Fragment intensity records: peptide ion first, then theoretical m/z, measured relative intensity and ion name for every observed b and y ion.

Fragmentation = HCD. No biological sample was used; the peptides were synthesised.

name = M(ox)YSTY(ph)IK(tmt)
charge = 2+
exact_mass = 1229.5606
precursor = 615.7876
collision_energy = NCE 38
# Product m/z;Relative intensity %;Ion
311.106;26;b2
376.276;100;y1
398.138;7;b3
417.222;5;y4²⁺
460.738;2;y5²⁺
489.360;68;y2
732.389;19;y3
833.437;22;y4
920.469;27;y5
1083.532;3;y6
$$$$

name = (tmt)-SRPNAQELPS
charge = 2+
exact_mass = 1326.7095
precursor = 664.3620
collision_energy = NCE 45
# Product m/z;Relative intensity %;Ion
106.050;1;y1
203.103;100;y2
316.187;3;y3
317.202;4;b1
378.222;10;b5²⁺
442.251;66;b6²⁺
473.303;13;b2
506.772;75;b7²⁺
563.314;4;b8²⁺
570.356;2;b3
684.399;5;b4
755.436;11;b5
883.495;18;b6
1011.522;3;y9
1012.537;38;b7
1125.621;2;b8
$$$$

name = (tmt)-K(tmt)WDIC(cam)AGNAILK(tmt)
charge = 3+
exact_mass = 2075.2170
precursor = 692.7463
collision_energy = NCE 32
# Product m/z;Relative intensity %;Ion
294.218;5;b1²⁺
376.276;34;y1
387.257;4;b2²⁺
444.771;100;b3²⁺
489.360;61;y2
501.313;15;b4²⁺
581.328;42;b5²⁺
587.428;4;b1
602.444;34;y3
616.847;27;b6²⁺
645.357;29;b7²⁺
673.481;21;y4
702.379;64;b8²⁺
737.897;73;b9²⁺
773.507;1;b2
787.524;9;y5
794.440;28;b10²⁺
844.545;21;y6
850.982;7;b11²⁺
888.534;8;b3
915.582;12;y7
1001.618;4;b4
1075.613;8;y8
1161.649;2;b5
1188.697;12;y9
1232.686;2;b6
1289.708;2;b7
1303.724;2;y10
1403.751;1;b8
1474.788;2;b9
1489.803;1;y11
$$$$

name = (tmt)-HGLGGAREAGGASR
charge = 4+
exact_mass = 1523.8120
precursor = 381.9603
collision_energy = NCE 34
# Product m/z;Relative intensity %;Ion
175.119;8;y1
184.118;39;b1²⁺
212.629;10;b2²⁺
262.151;3;y2
269.171;1;b3²⁺
297.682;2;b4²⁺
326.192;1;b5²⁺
333.188;2;y3
367.229;10;b1
390.210;3;y4
402.210;1;y8²⁺
424.251;34;b2
437.728;2;y9²⁺
447.231;8;y5
466.239;13;y10²⁺
494.750;100;y11²⁺
518.268;7;y6
551.292;7;y12²⁺
579.802;7;y13²⁺
596.823;2;b11²⁺
647.311;6;y7
$$$$

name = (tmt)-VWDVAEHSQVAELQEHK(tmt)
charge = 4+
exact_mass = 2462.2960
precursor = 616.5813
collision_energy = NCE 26
# Product m/z;Relative intensity %;Ion
257.171;33;y2²⁺
376.276;67;y1
442.264;33;y5²⁺
512.277;67;y11³⁺
513.335;33;y2
533.780;33;b7²⁺
577.296;33;b8²⁺
611.993;67;y14³⁺
630.345;67;b3
655.867;33;y9²⁺
690.859;33;b10²⁺
699.383;100;y10²⁺
770.436;33;y4
790.899;100;b12²⁺
847.441;33;b13²⁺
929.493;33;b6
$$$$